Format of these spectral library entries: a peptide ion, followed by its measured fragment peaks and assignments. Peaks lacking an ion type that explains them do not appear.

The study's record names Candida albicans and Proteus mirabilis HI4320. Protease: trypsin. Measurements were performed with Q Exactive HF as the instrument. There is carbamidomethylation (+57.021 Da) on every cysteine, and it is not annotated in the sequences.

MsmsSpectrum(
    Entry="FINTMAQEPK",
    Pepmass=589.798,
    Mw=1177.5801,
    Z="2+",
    ions={120.081: (1.00, "imm F"), 129.102: (0.21, "y1-H2O"), 130.086: (0.13, "y1-NH3"), 147.113: (0.17, "y1"), 188.103: (0.04, "internal-NT-CO"), 198.087: (0.06, "internal-NT-H2O"), 200.103: (0.05, "internal-AQ"), 216.097: (0.09, "internal-NT"), 226.155: (0.08, "y2-H2O"), 228.134: (0.03, "internal-IN"), 233.165: (0.59, "a2"), 244.165: (0.37, "y2"), 258.108: (0.06, "internal-QE"), 261.158: (0.10, "b2"), 329.143: (0.03, "internal-AQE"), 331.142: (0.05, "internal-MAQ"), 347.138: (0.04, "internal-NTM"), 355.198: (0.15, "y3-H2O"), 418.175: (0.07, "internal-NTMA"), 432.192: (0.03, "internal-TMAQ"), 484.241: (0.04, "y4-NH3"), 501.269: (0.04, "y4"), 572.306: (0.16, "y5"), 686.324: (0.39, "y6-NH3"), 703.343: (0.07, "y6"), 804.389: (0.05, "y7"), 901.402: (0.05, "y8-NH3"), 918.431: (0.11, "y8")}
)
Confidence: 99%

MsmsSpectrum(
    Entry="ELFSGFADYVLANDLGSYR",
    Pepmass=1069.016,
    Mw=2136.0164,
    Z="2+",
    ions={120.081: (1.00, "imm F"), 136.076: (0.24, "imm Y"), 143.119: (0.06, "internal-LG-CO"), 158.094: (0.05, "y1-NH3"), 171.113: (0.08, "internal-LG"), 175.119: (0.26, "y1"), 201.124: (0.17, "internal-DL-CO"), 207.114: (0.19, "internal-FS-CO"), 215.140: (0.53, "a2"), 217.098: (0.08, "internal-FS-H2O"), 225.123: (0.07, "b2-H2O"), 229.119: (0.11, "internal-DL"), 235.108: (0.18, "internal-FS"), 243.134: (0.46, "b2"), 279.098: (0.05, "internal-DY"), 292.131: (0.21, "internal-FSG"), 321.157: (0.07, "y2-NH3"), 334.141: (0.06, "internal-FAD"), 372.192: (0.11, "b3-H2O"), 391.163: (0.09, "internal-GFAD"), 405.213: (0.08, "internal-LFSG"), 465.212: (0.08, "y4-NH3"), 482.239: (0.19, "y4"), 516.247: (0.11, "b5-H2O"), 595.323: (0.62, "y5"), 710.358: (0.12, "y6"), 824.383: (0.14, "y7"), 895.432: (0.36, "y8"), 1008.514: (0.46, "y9"), 1107.585: (0.18, "y10"), 1270.637: (0.33, "y11"), 1385.660: (0.16, "y12"), 1456.691: (0.19, "y13"), 1747.853: (0.11, "y16")}
)
Confidence: 99%

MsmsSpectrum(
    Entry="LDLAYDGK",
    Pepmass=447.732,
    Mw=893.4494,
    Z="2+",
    ions={129.102: (0.91, "y1-H2O"), 130.086: (0.38, "y1-NH3"), 136.076: (0.78, "imm Y"), 147.112: (0.48, "y1"), 186.124: (0.24, "y2-H2O"), 201.123: (0.79, "a2"), 204.134: (1.00, "y2"), 229.118: (0.60, "b2"), 300.154: (0.21, "internal-DLA"), 301.153: (0.17, "y3-H2O"), 319.161: (0.69, "y3"), 464.213: (0.09, "y4-H2O"), 482.223: (0.46, "y4"), 553.261: (0.38, "y5"), 666.341: (0.25, "y6"), 781.368: (0.19, "y7")}
)
Confidence: 99%